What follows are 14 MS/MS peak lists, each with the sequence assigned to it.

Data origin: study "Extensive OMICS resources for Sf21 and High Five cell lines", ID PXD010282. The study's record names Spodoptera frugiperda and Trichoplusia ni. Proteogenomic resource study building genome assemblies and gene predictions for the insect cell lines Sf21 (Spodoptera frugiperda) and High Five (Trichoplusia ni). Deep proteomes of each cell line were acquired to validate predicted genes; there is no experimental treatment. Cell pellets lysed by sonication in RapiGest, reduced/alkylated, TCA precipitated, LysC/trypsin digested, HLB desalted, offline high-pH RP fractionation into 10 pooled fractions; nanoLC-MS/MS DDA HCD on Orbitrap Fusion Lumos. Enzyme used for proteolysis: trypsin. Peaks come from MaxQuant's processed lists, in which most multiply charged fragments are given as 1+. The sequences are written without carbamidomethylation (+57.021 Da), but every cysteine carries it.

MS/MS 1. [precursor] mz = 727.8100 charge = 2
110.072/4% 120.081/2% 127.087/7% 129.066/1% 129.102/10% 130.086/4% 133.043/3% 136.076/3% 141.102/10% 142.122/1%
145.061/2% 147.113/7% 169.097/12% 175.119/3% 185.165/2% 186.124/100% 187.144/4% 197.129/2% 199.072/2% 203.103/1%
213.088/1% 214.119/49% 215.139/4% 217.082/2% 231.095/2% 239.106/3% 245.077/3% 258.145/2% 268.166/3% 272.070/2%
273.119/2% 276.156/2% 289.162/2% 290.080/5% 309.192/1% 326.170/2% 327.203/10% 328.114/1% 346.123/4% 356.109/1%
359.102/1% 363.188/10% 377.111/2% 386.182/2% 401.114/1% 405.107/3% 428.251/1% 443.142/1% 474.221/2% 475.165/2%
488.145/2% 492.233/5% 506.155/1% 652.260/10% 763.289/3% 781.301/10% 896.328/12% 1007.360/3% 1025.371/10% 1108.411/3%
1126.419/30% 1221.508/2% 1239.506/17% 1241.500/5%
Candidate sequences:
- NVITEDECESEK selected as M+2	highly likely
Mods: only the fixed ones
Molecular formula: C57H93N15O27S
Calculated mass: 1451.6086 Da
Cleavages seen: 10 of 11
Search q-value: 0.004
Ion assignments: y1 (147.113), y2 (276.156), y3 (363.188), y4 (492.233), y5 (652.260), y6 (781.301), y7 (896.328), y8 (1025.371), y9 (1126.419), y10 (1239.506), b2 (214.119), b3 (327.203), b4 (428.251), y1-H2O (129.102), y1-NH3 (130.086), y2-H2O (258.145), y4-H2O (474.221), y6-H2O (763.289), y8-H2O (1007.360), y9-H2O (1108.411), b3-H2O (309.192), a2 (186.124), int. IT-CO (187.144), int. IT-H2O (197.129), int. ES-H2O (199.072), int. TE-CO (203.103), int. TE-H2O (213.088), int. IT (215.139), int. ES (217.082), int. TE (231.095), int. ED (245.077), int. EC-H2O (272.070), int. EC (290.080), int. TED-H2O (328.114), int. TED (346.123), int. CES-H2O (359.102), int. CES (377.111), int. DEC (405.107), int. TEDE (475.165), int. ECES (506.155), Imm-C(cam) (133.043)

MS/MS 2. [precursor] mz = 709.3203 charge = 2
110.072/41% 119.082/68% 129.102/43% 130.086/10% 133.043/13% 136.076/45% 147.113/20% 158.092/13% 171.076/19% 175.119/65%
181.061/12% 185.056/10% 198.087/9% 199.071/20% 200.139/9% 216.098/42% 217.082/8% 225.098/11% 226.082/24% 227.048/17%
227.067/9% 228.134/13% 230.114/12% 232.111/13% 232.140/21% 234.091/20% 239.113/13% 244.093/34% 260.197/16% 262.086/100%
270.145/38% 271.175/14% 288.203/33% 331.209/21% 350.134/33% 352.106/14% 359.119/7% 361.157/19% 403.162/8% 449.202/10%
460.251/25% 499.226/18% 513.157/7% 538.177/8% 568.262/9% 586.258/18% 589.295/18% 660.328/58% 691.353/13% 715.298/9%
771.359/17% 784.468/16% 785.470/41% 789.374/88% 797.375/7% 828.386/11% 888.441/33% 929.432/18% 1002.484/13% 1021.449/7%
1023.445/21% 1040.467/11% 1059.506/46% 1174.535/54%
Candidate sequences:
- NEN[+0.9840]GNVEAEEVGR	highly likely
Mods: deamidation on N3
Molecular formula: C55H88N18O26
Calculated mass: 1416.6117 Da
Cleavages seen: 11 of 12
Taxon: Spodoptera frugiperda
Ion assignments: y1 (175.119), y2 (232.140), y3 (331.209), y4 (460.251), y5 (589.295), y6 (660.328), y7 (789.374), y8 (888.441), y9 (1002.484), y10 (1059.506), y11 (1174.535), b2 (244.093), b3 (359.119), y1-NH3 (158.092), y7-H2O (771.359), b2-H2O (226.082), b2-NH3 (227.067), b5-NH3 (513.157), a2 (216.098)

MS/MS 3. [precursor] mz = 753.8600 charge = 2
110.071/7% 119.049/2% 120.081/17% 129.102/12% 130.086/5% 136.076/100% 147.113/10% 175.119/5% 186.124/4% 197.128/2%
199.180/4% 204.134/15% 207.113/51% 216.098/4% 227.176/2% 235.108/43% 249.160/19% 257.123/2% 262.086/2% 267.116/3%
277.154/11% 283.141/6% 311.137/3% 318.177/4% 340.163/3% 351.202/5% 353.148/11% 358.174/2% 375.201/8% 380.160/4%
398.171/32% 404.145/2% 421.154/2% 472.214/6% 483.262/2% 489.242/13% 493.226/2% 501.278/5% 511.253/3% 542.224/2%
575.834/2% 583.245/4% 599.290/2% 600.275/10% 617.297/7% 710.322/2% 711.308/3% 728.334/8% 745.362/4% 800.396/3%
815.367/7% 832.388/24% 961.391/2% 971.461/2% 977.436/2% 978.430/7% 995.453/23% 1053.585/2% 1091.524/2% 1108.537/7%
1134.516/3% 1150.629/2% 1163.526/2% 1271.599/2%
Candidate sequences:
- SFYLYSQQNGNGK selected as M+1	almost certain
Mods: none
Molecular formula: C67H96N18O22
Calculated mass: 1504.6947 Da
Cleavages seen: 11 of 12
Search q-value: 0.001
Ion assignments: y1 (147.113), y2 (204.134), y3 (318.177), y4 (375.201), y5 (489.242), y6 (617.297), y7 (745.362), y8 (832.388), y9 (995.453), y10 (1108.537), y11 (1271.599), b2 (235.108), b3 (398.171), b4 (511.253), y1-H2O (129.102), y1-NH3 (130.086), y2-H2O (186.124), y4-NH3 (358.174), y5-NH3 (472.214), y6-NH3 (600.275), y7-NH3 (728.334), y8-NH3 (815.367), y9-H2O (977.436), y9-NH3 (978.430), b3-H2O (380.160), a2 (207.113), a4 (483.262), int. SQ (216.098), int. YL-CO (249.160), int. QQ (257.123), int. YL (277.154), int. FY-CO (283.141), int. FY (311.137), Imm-F (120.081), Imm-Y (136.076)

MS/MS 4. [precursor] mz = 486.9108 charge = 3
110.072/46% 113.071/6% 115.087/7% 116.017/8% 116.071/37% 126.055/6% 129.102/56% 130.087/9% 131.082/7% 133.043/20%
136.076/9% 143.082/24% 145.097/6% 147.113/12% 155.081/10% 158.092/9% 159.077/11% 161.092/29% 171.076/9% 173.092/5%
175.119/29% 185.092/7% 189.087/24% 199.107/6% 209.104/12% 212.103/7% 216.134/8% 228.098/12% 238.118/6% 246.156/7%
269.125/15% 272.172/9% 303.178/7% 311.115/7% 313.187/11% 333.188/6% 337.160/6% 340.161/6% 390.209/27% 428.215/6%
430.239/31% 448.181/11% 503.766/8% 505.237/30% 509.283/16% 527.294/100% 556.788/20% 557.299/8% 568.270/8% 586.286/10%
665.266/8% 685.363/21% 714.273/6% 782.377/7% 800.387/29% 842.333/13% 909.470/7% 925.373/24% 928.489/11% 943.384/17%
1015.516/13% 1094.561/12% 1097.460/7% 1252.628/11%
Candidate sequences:
- STGTPSKN[+0.9840]GTPGTPR	almost certain
Mods: deamidation on N8
Molecular formula: C59H99N19O24
Calculated mass: 1457.7110 Da
Cleavages seen: 10 of 14
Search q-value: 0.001
Ion assignments: y1 (175.119), y2 (272.172), y4 (430.239), y5 (527.294), y7 (685.363), y8 (800.387), y9 (928.489), y10 (1015.516), y11^2 (556.788), b2 (189.087), y1-NH3 (158.092), y5-H2O (509.283), y8-H2O (782.377), y11-H2O (1094.561), y13-H2O (1252.628), b2-H2O (171.076), b3-H2O (228.098), a2 (161.092), int. TG-CO (131.082), int. PG (155.081), int. TG (159.077), int. PS (185.092), int. TP (199.107), int. SK (216.134), int. PSK (313.187), int. PSKN[+0.9840] (428.215), int. PSKN[+0.9840]GT (586.286)

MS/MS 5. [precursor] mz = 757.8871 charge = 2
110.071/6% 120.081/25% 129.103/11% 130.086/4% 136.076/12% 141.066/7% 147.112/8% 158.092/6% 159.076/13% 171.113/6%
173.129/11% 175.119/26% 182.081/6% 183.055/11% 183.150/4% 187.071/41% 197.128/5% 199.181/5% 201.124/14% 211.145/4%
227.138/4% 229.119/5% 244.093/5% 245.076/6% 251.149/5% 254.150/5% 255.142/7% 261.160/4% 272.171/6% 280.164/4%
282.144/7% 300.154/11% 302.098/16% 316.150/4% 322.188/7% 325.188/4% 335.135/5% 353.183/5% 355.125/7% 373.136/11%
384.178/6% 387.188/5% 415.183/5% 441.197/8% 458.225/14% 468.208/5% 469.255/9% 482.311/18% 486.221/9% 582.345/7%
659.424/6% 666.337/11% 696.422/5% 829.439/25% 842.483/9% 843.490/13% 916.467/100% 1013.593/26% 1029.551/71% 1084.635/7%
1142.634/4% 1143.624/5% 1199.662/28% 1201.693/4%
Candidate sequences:
- ADEGLISGW[+3.9949]LFFR	highly likely
Mods: oxidation to kynurenine on W9
Molecular formula: C71H103N17O20
Calculated mass: 1513.7565 Da
Cleavages seen: 10 of 12
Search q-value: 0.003
Ion assignments: y1 (175.119), y2 (322.188), y3 (469.255), y4 (582.345), y6 (829.439), y7 (916.467), y8 (1029.551), y9 (1142.634), y10 (1199.662), b2 (187.071), b4 (373.136), b5 (486.221), y1-NH3 (158.092), b4-H2O (355.125), b5-H2O (468.208), a2 (159.076), a5 (458.225), int. GL (171.113), int. IS-CO (173.129), int. IS (201.124), int. DE (245.076), int. LF (261.160), int. EGL-H2O (282.144), int. EGL (300.154), int. DEG (302.098), int. SGW[+3.9949] (335.135), int. DEGL (415.183), Imm-F (120.081)

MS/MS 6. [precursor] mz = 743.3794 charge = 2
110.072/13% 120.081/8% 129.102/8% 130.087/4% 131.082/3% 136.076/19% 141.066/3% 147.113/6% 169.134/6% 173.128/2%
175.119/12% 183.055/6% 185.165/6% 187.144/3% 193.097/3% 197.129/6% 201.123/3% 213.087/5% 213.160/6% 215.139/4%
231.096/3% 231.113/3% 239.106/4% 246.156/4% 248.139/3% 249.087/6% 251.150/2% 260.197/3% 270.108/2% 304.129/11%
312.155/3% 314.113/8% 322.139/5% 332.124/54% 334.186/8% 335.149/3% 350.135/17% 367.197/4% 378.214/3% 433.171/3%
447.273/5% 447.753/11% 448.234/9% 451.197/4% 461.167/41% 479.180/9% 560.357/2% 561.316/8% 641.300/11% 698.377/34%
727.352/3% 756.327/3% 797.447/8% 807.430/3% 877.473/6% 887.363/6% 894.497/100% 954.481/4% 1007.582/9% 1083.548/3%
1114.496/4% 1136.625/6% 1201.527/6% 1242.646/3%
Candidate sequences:
- [+27.9949]-YGTEIPVHILCR	highly likely
Mods: formylation on the N-terminus
Molecular formula: C66H104N18O19S
Calculated mass: 1484.7446 Da
Cleavages seen: 10 of 11
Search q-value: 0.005
Ion assignments: y1 (175.119), y2 (335.149), y3 (448.234), y4 (561.316), y5 (698.377), y6 (797.447), y7 (894.497), y7^2 (447.753), y8 (1007.582), y9 (1136.625), b2 (249.087), b3 (350.135), b4 (479.180), y7-NH3 (877.473), b3-H2O (332.124), b4-H2O (461.167), a3 (322.139), int. PV-CO (169.134), int. PV (197.129), int. TE-H2O (213.087), int. TE (231.096), int. HI (251.150), int. PVH (334.186), int. IPVH (447.273), int. PVHIL (560.357), Imm-H (110.072), Imm-Y (136.076)

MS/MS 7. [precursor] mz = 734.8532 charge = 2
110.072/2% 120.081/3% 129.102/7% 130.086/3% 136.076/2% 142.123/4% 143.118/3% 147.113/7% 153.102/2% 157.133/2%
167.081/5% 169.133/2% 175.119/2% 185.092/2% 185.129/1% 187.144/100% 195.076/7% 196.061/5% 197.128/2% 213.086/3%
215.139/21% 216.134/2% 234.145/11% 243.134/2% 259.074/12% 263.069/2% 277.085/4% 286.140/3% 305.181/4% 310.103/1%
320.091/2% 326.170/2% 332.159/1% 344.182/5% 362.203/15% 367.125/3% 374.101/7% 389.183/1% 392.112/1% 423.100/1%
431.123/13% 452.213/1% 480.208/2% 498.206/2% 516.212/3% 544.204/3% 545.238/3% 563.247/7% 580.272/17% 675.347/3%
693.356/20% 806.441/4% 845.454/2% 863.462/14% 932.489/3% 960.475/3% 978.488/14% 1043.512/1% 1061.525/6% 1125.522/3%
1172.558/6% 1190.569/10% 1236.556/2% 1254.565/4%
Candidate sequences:
- TIEM[+15.9949]DGLLW[+31.9898]GASK	highly likely
Mods: oxidation on M4 and dioxidation on W9
Molecular formula: C63H101N15O23S
Calculated mass: 1467.6915 Da
Cleavages seen: 11 of 12
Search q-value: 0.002
Taxon: Spodoptera frugiperda
Ion assignments: y1 (147.113), y2 (234.145), y3 (305.181), y4 (362.203), y5 (580.272), y6 (693.356), y7 (806.441), y8 (863.462), y9 (978.488), y10 (1125.522), y11 (1254.565), b2 (215.139), b3 (344.182), y1-H2O (129.102), y1-NH3 (130.086), y2-H2O (216.134), y5-NH3 (563.247), y6-H2O (675.347), y8-H2O (845.454), y9-H2O (960.475), y10-CH4SO (1061.525), y11-CH4SO (1190.569), y11-H2O (1236.556), b2-H2O (197.128), b3-H2O (326.170), a2 (187.144), int. IE (243.134), int. EM[+15.9949]-H2O (259.074), int. M[+15.9949]D (263.069), int. EM[+15.9949] (277.085), int. DGL (286.140), int. M[+15.9949]DG (320.091), int. LW[+31.9898] (332.159), int. EM[+15.9949]D-H2O (374.101), int. LW[+31.9898]G (389.183), int. EM[+15.9949]D (392.112)

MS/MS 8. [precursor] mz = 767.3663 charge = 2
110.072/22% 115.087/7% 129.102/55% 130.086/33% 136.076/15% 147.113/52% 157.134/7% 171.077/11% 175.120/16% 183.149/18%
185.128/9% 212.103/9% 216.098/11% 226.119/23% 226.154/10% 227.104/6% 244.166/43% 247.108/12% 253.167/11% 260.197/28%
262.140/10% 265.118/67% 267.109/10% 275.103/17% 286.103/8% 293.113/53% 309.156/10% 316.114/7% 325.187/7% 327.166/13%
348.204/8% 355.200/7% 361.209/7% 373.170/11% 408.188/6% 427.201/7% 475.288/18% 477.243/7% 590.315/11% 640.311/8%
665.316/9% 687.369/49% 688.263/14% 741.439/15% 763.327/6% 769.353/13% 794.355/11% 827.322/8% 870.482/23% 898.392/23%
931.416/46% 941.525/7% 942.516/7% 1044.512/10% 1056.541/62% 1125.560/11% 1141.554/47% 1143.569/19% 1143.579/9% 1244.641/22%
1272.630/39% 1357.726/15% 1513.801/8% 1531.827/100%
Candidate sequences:
- EYVPIHEYEEPK selected as M+1	almost certain
Mods: none
Molecular formula: C71H101N15O23
Calculated mass: 1531.7195 Da
Cleavages seen: 7 of 11
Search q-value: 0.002
Ion assignments: y1 (147.113), y2 (244.166), y5 (665.316), y6 (794.355), y7 (931.416), y9 (1141.554), b2 (293.113), y1-H2O (129.102), y1-NH3 (130.086), y2-H2O (226.154), y3-H2O (355.200), b2-H2O (275.103), a2 (265.118), int. PIH (348.204), int. PIHE (477.243), int. PIHEY (640.311), int. PIHEYE (769.353), Imm-H (110.072), Imm-Y (136.076)

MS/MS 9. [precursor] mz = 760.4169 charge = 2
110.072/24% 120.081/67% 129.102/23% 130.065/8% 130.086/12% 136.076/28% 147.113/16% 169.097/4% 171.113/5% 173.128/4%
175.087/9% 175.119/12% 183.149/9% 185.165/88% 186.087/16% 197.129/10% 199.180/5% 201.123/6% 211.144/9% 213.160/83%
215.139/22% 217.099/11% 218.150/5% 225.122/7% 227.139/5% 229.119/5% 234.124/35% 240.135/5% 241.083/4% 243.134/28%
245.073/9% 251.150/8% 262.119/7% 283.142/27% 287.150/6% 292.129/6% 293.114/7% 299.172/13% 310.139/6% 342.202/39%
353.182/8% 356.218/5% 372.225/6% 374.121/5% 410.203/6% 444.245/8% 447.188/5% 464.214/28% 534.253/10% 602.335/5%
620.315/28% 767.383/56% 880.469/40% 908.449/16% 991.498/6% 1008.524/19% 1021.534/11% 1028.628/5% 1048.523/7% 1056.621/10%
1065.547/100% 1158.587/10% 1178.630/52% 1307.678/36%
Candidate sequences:
- VLELGQLFRPGQY	almost certain
Mods: none
Molecular formula: C71H110N18O19
Calculated mass: 1518.8195 Da
Cleavages seen: 9 of 12
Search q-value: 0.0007
Specificity: one end was not made by the enzyme
Ion assignments: y2 (310.139), y4 (464.214), y5 (620.315), y6 (767.383), y7 (880.469), y8 (1008.524), y9 (1065.547), y10 (1178.630), y11 (1307.678), b2 (213.160), b3 (342.202), b9 (1056.621), y2-H2O (292.129), y2-NH3 (293.114), y4-NH3 (447.188), y8-NH3 (991.498), y9-NH3 (1048.523), a2 (185.165), a9 (1028.628), int. LG (171.113), int. GQ (186.087), int. LE-CO (215.139), int. LE-H2O (225.122), int. LE (243.134), int. PGQ (283.142), int. LGQ (299.172), int. LEL (356.218), Imm-F (120.081), Imm-Y (136.076)

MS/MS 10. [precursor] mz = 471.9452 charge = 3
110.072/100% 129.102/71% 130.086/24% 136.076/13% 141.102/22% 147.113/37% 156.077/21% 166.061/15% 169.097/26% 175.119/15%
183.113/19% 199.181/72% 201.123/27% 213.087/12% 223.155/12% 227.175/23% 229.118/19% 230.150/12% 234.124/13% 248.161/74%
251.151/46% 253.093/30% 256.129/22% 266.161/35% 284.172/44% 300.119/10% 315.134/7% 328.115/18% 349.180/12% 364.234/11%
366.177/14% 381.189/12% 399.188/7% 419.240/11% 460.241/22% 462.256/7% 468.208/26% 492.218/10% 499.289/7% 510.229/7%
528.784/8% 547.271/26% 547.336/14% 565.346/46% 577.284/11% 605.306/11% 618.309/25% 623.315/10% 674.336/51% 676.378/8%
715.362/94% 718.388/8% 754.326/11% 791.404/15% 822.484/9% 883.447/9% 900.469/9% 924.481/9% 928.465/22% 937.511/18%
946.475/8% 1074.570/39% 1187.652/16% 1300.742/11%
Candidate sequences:
- ILLHDKEPAIHK	almost certain
Mods: none
Molecular formula: C65H108N18O17
Calculated mass: 1412.8140 Da
Cleavages seen: 8 of 11
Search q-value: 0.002
Taxon: Spodoptera frugiperda
Specificity: one end was not made by the enzyme
Ion assignments: y1 (147.113), y2 (284.172), y5 (565.346), y7 (822.484), y8 (937.511), y9 (1074.570), y10 (1187.652), y11 (1300.742), b2 (227.175), y1-H2O (129.102), y1-NH3 (130.086), y2-H2O (266.161), y6-H2O (676.378), y9-H2O^2 (528.784), a2 (199.181), int. LLH (364.234), int. LHD (366.177), int. HDK (381.189), int. PAIH (419.240), int. HDKE (510.229), Imm-H (110.072)

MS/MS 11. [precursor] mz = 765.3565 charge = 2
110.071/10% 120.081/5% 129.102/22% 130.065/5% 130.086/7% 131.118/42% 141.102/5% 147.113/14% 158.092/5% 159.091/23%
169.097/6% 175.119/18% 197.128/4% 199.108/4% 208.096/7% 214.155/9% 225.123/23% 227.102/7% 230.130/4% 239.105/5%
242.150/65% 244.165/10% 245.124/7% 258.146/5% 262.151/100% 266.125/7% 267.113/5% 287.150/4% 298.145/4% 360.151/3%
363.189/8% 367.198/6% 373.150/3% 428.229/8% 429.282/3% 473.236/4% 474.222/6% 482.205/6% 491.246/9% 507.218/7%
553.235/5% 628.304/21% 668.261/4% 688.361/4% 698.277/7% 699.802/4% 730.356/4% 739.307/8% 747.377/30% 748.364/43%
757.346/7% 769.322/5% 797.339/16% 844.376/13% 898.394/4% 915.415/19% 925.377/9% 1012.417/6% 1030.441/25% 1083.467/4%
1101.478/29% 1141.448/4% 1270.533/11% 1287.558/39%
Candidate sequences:
- LQWADASEHQSEK selected as M+1	almost certain
Mods: none
Molecular formula: C65H97N19O24
Calculated mass: 1527.6954 Da
Cleavages seen: 10 of 12
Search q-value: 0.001
Ion assignments: y1 (147.113), y3 (363.189), y4 (491.246), y5 (628.304), y6 (757.346), y7 (844.376), y8 (915.415), y9 (1030.441), y10 (1101.478), y11 (1287.558), b2 (242.150), b3 (428.229), y1-H2O (129.102), y1-NH3 (130.086), y2-H2O (258.146), y4-H2O (473.236), y4-NH3 (474.222), y8-NH3 (898.394), y10-H2O (1083.467), y11-NH3 (1270.533), y12-NH3^2 (699.802), b2-NH3 (225.123), a2 (214.155), int. HQ (266.125), int. WAD (373.150), Imm-H (110.071), Imm-W (159.091)

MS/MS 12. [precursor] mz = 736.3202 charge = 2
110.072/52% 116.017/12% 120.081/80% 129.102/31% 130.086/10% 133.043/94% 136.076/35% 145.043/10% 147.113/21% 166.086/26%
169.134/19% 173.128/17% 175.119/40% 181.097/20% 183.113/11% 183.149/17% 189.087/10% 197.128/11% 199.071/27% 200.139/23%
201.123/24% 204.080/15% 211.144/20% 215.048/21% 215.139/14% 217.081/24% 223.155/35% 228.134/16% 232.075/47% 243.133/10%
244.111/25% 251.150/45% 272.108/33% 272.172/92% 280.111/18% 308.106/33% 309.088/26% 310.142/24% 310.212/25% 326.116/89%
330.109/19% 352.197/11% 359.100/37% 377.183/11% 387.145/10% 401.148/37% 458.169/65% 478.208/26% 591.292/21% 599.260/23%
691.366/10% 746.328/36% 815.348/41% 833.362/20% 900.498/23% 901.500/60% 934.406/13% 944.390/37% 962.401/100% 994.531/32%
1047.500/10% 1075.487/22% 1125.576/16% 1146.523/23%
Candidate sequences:
- HITSCFSEIACF	almost certain
Mods: only the fixed ones
Molecular formula: C64H94N16O20S2
Calculated mass: 1470.6272 Da
Cleavages seen: 9 of 11
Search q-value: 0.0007
Specificity: one end was not made by the enzyme
Ion assignments: y1 (166.086), y2 (326.116), b2 (251.150), b3 (352.197), b5 (599.260), b6 (746.328), b7 (833.362), b8 (962.401), b9 (1075.487), b10 (1146.523), y2-H2O (308.106), b7-H2O (815.348), b8-H2O (944.390), a2 (223.155), a8 (934.406), Imm-H (110.072), Imm-F (120.081), Imm-C(cam) (133.043)

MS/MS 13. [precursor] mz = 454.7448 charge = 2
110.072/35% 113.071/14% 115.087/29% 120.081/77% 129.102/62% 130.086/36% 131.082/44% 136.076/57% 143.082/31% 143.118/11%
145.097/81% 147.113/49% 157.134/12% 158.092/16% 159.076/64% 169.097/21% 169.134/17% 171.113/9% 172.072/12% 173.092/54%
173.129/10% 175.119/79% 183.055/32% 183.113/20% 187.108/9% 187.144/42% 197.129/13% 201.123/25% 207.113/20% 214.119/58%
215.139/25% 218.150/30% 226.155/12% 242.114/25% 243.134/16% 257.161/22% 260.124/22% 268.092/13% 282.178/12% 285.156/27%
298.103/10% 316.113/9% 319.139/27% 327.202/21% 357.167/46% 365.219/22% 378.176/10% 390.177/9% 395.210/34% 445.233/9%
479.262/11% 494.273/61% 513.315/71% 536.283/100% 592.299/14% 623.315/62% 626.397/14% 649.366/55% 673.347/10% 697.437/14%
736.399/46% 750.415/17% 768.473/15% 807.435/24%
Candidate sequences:
- TGTLGNFAK	almost certain
Mods: none
Molecular formula: C40H65N11O13
Calculated mass: 907.4763 Da
Cleavages seen: 8 of 8
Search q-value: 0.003
Specificity: one end was not made by the enzyme
Ion assignments: y1 (147.113), y2 (218.150), y3 (365.219), y4 (479.262), y5 (536.283), y6 (649.366), y7 (750.415), y8 (807.435), b2 (159.076), b3 (260.124), y1-H2O (129.102), y1-NH3 (130.086), y2-NH3 (201.123), b3-H2O (242.114), a2 (131.082), int. LGN (285.156), int. GNF (319.139), int. GNFA (390.177), Imm-F (120.081)

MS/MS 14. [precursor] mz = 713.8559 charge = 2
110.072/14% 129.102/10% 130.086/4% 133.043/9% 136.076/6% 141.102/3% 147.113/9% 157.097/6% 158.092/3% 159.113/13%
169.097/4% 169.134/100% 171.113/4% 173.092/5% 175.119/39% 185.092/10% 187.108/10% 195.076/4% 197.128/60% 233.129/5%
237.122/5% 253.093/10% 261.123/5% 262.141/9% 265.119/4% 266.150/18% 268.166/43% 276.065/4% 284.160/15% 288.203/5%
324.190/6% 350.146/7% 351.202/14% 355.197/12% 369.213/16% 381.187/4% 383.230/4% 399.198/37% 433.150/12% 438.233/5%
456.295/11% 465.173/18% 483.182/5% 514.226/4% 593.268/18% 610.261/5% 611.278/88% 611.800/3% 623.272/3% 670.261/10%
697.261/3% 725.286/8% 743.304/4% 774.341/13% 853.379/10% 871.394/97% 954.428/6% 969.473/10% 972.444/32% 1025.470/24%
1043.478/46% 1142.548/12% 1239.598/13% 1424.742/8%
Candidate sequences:
- VSPVATPYPDHDK selected as M+1	almost certain
Mods: none
Molecular formula: C64H96N16O21
Calculated mass: 1424.6936 Da
Cleavages seen: 11 of 12
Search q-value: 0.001
Ion assignments: y1 (147.113), y2 (262.141), y3 (399.198), y4 (514.226), y5 (611.278), y6 (774.341), y7 (871.394), y8 (972.444), y9 (1043.478), y10 (1142.548), y11 (1239.598), b2 (187.108), b3 (284.160), b4 (383.230), y1-H2O (129.102), y1-NH3 (130.086), y3-H2O (381.187), y5-H2O (593.268), y7-H2O (853.379), y8-H2O (954.428), y9-H2O (1025.470), b2-H2O (169.097), b3-H2O (266.150), a2 (159.113), int. SP-CO (157.097), int. PV-CO (169.134), int. VA (171.113), int. AT (173.092), int. SP (185.092), int. PV (197.128), int. PY-CO (233.129), int. DH (253.093), int. PY (261.123), int. PVA (268.166), int. PDH (350.146), int. SPVA (355.197), int. PVAT (369.213), int. PDHD (465.173), int. PYPDH (610.261), int. PYPDHD (725.286), Imm-H (110.072), Imm-Y (136.076)